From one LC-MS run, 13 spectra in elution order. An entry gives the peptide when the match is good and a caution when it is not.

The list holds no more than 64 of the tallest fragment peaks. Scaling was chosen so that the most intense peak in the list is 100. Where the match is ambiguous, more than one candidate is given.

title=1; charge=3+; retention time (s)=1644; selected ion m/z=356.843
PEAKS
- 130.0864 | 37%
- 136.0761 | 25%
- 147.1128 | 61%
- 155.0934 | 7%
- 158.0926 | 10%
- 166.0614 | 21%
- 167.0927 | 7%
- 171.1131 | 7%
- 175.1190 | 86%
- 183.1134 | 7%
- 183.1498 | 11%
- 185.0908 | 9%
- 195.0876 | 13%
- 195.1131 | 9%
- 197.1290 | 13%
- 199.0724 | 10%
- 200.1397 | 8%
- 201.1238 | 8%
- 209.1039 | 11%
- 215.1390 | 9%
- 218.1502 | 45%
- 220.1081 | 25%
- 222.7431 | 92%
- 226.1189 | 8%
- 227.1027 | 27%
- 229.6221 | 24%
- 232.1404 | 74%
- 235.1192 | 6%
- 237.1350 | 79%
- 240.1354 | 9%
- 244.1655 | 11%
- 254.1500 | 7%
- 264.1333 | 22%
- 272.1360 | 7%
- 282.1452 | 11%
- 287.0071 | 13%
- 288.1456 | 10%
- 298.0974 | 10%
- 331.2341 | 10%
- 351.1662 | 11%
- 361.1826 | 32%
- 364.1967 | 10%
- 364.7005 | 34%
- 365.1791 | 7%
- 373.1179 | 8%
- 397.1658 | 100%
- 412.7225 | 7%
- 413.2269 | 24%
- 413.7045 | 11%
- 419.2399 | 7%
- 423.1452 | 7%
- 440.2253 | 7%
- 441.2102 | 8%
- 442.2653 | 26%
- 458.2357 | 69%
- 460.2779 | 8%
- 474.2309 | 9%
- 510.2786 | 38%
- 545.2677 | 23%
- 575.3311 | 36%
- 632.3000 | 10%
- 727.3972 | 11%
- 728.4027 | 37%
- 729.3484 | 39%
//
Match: VHC[+57.0215]PDELAK
Est. probability: 95%
Runners-up: none in contention
Monoisotopic mass: 1067.5070 Da; Matched intensity: 28%; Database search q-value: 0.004; Protein match: RNA helicase (KK1_038376, A0A151RCB2); Taxon: Cajanus cajan
Fragment matches: b3 at 397.1658, b2 at 237.1350, y1 at 147.1128, y2 at 218.1502, y1-NH3 at 130.0864, y4-H2O at 442.2653, p-NH3+++ at 351.1662, y3 at 331.2341, int(C[+57.0215]PD) at 373.1179, y4 at 460.2779, y2-NH3 at 201.1238, y2-H2O at 200.1397

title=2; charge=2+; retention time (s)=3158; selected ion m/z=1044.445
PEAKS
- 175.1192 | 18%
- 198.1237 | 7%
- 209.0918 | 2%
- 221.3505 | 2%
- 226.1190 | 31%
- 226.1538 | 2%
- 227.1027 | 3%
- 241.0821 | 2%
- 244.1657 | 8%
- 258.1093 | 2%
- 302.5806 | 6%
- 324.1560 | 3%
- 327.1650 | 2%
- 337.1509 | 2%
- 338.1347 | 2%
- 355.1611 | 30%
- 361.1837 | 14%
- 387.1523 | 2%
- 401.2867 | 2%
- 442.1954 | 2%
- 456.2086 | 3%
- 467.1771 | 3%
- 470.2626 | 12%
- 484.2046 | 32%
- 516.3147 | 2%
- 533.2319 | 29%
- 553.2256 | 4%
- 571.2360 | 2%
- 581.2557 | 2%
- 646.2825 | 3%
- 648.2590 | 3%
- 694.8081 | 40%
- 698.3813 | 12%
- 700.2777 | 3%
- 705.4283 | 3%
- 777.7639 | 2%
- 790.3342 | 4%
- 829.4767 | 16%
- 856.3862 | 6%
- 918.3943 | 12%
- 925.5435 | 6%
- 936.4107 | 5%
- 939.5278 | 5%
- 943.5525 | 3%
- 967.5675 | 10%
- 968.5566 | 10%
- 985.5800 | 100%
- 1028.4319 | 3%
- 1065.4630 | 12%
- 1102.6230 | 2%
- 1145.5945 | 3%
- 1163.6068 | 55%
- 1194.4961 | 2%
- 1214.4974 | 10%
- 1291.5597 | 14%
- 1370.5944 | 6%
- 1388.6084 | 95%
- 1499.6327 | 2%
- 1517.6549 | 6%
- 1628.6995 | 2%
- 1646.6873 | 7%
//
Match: no reliable match

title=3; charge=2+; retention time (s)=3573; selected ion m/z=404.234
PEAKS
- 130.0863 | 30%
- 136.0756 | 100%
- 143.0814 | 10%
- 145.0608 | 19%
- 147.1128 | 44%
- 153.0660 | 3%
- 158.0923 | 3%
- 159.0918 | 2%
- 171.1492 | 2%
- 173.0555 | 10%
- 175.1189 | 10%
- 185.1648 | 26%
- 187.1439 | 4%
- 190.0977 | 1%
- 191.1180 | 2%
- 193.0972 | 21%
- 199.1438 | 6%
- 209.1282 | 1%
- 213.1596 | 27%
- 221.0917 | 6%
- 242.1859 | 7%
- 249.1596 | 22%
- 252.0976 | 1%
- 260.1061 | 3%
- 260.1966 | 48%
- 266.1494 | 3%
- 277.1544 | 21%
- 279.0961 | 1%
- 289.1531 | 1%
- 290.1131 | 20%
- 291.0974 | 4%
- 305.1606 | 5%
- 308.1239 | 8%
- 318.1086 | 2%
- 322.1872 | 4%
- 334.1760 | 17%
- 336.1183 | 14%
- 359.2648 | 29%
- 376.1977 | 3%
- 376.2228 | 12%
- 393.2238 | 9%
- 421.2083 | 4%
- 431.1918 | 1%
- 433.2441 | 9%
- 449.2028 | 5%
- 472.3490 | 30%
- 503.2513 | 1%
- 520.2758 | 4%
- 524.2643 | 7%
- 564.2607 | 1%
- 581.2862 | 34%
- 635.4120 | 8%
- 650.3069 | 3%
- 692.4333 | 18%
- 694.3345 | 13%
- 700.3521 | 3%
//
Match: YGDLVLK
Est. probability: 70%
Runners-up: anything else, probability 30%
Fragment matches: immonium Y at 136.0756, y2 at 260.1966, y1 at 147.1128, y1-NH3 at 130.0863, y4 at 472.3490, y3 at 359.2648, int(LV) at 213.1596, int(LV-CO) at 185.1648, a2 at 193.0972, int(GD-CO) at 145.0608, b3 at 336.1183, int(GD) at 173.0555, a3 at 308.1239, y2-H2O at 242.1859, b2 at 221.0917, b4 at 449.2028, a4 at 421.2083, b3-H2O at 318.1086, b4-H2O at 431.1918

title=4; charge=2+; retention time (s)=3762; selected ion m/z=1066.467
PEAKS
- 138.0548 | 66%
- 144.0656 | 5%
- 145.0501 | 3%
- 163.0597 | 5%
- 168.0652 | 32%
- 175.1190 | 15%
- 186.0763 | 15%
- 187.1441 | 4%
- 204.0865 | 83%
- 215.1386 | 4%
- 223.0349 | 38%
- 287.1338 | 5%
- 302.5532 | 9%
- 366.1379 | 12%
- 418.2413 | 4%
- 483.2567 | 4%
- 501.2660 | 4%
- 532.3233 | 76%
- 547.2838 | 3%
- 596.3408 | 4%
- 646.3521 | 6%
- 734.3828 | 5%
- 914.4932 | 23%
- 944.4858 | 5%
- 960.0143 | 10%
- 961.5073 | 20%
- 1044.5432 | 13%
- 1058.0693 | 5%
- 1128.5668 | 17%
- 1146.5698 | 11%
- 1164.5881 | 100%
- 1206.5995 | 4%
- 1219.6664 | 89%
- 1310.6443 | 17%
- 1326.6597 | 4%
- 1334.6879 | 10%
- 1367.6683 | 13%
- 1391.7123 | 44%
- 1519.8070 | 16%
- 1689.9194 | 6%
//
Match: unassigned
Part of the spectrum fits: TLTQGLKGDPTYLVVEKDR [z=2] - y1 at 175.1190, b2 at 215.1386, y3 at 418.2413, b5 at 501.2660, y4 at 547.2838, y5 at 646.3521, b9 at 914.4932, y10 at 1219.6664, y11 at 1334.6879, y12 at 1391.7123, y13 at 1519.8070, y15 at 1689.9194

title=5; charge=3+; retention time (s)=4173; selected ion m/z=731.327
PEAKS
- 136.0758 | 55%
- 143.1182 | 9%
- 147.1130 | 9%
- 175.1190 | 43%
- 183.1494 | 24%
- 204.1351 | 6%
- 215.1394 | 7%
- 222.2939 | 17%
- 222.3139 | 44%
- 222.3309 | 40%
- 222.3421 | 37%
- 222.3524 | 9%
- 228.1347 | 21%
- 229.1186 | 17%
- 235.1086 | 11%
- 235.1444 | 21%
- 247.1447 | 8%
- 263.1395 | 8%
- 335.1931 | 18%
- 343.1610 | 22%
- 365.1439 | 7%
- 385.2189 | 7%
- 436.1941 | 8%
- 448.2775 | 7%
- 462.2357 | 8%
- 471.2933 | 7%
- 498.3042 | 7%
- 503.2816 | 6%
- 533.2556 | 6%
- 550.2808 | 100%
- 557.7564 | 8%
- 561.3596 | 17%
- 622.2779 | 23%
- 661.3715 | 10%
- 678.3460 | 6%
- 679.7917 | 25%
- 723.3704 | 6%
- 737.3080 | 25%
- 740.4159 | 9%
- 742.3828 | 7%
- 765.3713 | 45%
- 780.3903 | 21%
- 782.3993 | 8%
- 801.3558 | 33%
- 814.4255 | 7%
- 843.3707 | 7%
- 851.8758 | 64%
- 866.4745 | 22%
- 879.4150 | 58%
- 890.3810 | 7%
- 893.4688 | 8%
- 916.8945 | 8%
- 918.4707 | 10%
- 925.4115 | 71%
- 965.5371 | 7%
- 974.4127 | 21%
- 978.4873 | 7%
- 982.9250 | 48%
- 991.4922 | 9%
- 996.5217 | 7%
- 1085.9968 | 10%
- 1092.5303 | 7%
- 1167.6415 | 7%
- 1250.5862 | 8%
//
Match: not identified

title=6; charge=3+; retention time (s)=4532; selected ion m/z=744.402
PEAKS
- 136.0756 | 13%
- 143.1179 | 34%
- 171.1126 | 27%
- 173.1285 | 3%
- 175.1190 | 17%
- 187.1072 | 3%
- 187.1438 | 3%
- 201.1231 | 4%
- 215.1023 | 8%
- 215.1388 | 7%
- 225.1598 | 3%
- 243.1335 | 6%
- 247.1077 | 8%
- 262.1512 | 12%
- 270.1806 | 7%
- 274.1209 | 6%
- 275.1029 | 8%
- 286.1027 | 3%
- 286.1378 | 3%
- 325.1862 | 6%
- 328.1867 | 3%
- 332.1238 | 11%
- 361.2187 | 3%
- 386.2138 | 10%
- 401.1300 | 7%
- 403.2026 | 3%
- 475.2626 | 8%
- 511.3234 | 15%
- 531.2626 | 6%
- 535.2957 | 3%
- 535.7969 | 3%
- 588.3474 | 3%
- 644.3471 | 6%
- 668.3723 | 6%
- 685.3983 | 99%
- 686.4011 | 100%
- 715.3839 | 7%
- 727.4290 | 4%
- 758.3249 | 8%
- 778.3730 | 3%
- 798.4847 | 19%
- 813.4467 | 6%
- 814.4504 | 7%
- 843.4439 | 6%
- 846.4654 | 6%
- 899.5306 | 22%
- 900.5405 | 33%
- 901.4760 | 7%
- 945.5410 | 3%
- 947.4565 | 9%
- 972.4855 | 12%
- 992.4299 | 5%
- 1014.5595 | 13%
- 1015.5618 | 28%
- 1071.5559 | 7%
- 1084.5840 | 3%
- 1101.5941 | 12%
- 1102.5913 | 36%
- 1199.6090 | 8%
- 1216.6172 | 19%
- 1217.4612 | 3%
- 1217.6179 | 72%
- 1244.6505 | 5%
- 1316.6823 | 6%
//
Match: no peptide assigned
Part of the spectrum fits: GLVDSDTLPLNVSR [z=2] - b2 at 171.1126, y1 at 175.1190, y2 at 262.1512, b3 at 270.1806, y3 at 361.2187, y4 at 475.2626, y5 at 588.3474, y6 at 685.3983, y7 at 798.4847, y8 at 899.5306, y9 at 1014.5595, y10 at 1101.5941, y11 at 1216.6172

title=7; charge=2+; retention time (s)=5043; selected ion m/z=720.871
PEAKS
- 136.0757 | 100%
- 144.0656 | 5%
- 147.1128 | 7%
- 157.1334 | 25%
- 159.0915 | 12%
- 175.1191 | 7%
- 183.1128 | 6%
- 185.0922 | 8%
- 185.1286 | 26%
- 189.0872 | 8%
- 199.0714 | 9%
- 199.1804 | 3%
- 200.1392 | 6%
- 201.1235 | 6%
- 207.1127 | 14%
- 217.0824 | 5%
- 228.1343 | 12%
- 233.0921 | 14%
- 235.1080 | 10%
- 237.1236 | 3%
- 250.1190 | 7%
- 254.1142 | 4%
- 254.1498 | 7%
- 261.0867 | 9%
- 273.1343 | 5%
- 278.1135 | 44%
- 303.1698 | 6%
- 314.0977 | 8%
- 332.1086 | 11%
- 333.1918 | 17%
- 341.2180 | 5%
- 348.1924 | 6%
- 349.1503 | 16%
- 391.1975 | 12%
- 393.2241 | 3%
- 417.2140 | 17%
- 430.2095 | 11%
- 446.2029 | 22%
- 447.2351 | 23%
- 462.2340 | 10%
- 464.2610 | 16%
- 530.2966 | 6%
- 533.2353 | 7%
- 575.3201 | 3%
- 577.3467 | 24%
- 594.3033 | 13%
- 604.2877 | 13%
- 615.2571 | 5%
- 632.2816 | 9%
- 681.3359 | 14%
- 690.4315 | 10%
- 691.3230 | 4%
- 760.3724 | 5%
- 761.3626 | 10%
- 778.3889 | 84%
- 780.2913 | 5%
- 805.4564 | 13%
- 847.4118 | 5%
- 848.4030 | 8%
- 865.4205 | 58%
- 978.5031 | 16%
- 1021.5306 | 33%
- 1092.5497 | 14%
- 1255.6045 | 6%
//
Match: no confident match

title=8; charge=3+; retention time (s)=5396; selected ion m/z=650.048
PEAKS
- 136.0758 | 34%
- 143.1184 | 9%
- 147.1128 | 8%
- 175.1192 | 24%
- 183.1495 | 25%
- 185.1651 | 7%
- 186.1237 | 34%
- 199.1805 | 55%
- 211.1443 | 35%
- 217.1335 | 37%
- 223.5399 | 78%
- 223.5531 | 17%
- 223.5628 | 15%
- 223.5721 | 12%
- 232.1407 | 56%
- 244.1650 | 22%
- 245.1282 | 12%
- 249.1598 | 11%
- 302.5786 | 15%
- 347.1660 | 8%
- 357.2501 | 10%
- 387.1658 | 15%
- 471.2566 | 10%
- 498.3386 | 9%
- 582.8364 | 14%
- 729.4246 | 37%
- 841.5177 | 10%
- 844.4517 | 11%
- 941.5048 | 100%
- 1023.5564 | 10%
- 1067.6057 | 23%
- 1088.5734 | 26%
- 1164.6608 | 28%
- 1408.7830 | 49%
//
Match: LIGAGKPFPPEIETPLLR
Est. probability: 90%
Runners-up: none in contention
Monoisotopic mass: 1947.1193 Da; Matched intensity: 24%; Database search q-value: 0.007; Protein match: Copper transport protein (KK1_032851, A0A151RSY0); Taxon: Cajanus cajan
Fragment matches: a2 at 199.1805, y12 at 1408.7830, y10 at 1164.6608, y1 at 175.1192, y9 at 1067.6057, y10++ at 582.8364, y7 at 841.5177, y4 at 498.3386

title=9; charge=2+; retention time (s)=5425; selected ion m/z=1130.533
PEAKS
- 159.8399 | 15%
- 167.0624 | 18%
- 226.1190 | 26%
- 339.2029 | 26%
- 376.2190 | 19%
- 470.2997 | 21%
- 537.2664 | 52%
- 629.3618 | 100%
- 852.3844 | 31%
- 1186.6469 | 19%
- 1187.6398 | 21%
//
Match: DKLINDYNTMSIWEFNEK
Est. probability: 60%
Runners-up: anything else, probability 40%
Fragment matches: y4 at 537.2664, y6 at 852.3844, b2-H2O at 226.1190, b3-H2O at 339.2029, b4 at 470.2997

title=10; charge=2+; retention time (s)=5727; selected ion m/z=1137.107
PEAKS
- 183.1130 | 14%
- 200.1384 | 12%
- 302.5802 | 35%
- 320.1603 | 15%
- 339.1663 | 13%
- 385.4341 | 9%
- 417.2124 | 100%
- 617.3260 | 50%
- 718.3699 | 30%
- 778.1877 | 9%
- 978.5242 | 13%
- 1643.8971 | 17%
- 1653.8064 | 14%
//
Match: SALQTEPVIEQVFLTPSAQSK
Est. probability: 60%
Runners-up: anything else, probability 40%
Fragment matches: y6 at 617.3260, y7 at 718.3699, y15 at 1643.8971, y9 at 978.5242

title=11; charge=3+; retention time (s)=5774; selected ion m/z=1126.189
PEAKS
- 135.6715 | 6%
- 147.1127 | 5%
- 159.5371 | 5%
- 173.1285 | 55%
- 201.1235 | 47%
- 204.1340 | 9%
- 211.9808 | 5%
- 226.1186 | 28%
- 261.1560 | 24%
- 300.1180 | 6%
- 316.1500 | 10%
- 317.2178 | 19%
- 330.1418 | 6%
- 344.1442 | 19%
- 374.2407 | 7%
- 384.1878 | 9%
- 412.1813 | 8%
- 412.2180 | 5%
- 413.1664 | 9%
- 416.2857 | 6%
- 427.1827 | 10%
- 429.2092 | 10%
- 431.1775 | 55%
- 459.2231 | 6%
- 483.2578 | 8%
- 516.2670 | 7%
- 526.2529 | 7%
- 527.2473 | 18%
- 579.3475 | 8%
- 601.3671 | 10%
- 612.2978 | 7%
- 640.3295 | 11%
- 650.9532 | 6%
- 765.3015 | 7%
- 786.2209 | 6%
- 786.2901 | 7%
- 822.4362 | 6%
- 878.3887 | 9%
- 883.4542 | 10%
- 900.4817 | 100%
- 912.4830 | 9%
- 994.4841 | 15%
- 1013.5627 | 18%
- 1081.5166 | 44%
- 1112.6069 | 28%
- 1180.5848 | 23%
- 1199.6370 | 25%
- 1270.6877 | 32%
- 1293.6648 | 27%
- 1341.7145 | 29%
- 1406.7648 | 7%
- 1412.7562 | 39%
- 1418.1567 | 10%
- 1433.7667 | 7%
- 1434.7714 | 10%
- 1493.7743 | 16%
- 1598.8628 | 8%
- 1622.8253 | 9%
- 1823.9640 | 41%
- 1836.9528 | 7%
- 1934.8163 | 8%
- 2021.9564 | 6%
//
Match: TVDDIFSSGTGEFDDEEVYEKIPSDLNINK
Est. probability: 90%
Runners-up: none in contention
Monoisotopic mass: 3375.5518 Da; Matched intensity: 43%; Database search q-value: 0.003; Protein match: Protein TIC110, chloroplastic (KK1_005562, A0A151U0Y1); Taxon: Cajanus cajan
Fragment matches: y8 at 900.4817, a2 at 173.1285, b4 at 431.1775, b2 at 201.1235, y2 at 261.1560, int(DDI) at 344.1442, int(PSDLN) at 527.2473, y9 at 1013.5627, int(PSDLNI) at 640.3295, y12 isotope at 1434.7714, y8-NH3 at 883.4542, y5 at 601.3671, b3 at 316.1500, b4-H2O at 413.1664, y12 at 1433.7667, b5-H2O at 526.2529, y3 at 374.2407, y14-H2O++ at 822.4362, int(PSD) at 300.1180, y1 at 147.1127

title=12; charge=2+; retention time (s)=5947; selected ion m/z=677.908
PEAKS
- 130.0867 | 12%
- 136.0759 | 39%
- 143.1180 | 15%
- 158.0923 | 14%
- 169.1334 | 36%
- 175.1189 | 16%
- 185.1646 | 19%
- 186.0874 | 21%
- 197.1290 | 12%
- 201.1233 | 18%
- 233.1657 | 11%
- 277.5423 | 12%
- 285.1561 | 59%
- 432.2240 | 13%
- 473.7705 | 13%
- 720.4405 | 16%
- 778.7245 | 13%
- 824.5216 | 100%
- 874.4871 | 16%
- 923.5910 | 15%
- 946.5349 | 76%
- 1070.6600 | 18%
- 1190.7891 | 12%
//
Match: NAVFVPGPLLSLK
Est. probability: 90%
Runners-up: none in contention
Monoisotopic mass: 1353.8020 Da; Matched intensity: 55%; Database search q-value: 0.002; Protein match: Rho GDP-dissociation inhibitor 1 (KK1_016963, A0A151T5X2); Taxon: Cajanus cajan
Fragment matches: y8 at 824.5216, b3 at 285.1561, int(VP-CO) at 169.1334, b2 at 186.0874, y10 at 1070.6600, int(LS) at 201.1233, y9 at 923.5910, a2 at 158.0923, b4 at 432.2240, y1-NH3 at 130.0867, int(VP) at 197.1290

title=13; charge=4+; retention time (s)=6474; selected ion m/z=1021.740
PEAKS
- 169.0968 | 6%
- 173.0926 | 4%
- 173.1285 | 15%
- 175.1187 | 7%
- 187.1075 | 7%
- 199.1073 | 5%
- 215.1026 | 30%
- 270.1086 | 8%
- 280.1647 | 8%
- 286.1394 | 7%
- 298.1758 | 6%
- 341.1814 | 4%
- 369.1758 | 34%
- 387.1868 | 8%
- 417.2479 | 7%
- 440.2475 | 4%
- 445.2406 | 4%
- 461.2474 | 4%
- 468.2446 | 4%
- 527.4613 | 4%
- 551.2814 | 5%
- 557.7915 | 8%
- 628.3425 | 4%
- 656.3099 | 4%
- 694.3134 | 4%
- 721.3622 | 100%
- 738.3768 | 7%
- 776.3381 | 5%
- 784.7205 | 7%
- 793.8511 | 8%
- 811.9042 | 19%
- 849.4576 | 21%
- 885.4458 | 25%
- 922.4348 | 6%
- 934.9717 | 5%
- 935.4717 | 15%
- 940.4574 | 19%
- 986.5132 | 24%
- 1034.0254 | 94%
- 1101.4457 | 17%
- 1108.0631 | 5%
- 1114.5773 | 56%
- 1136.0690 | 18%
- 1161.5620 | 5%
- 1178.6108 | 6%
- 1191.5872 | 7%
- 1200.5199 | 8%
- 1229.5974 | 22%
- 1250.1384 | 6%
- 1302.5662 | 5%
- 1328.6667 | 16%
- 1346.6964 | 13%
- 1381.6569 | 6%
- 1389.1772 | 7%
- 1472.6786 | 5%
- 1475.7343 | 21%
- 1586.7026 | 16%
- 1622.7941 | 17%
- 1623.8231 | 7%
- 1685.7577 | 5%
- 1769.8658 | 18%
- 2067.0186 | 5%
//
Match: none found

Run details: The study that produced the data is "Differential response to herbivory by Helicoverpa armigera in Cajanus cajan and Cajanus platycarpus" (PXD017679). The specimen is from Cajanus cajan. Recorded for this sample: material: leaf. Digest: trypsin. The mass spectrometer used for acquisition was Q Exactive HF.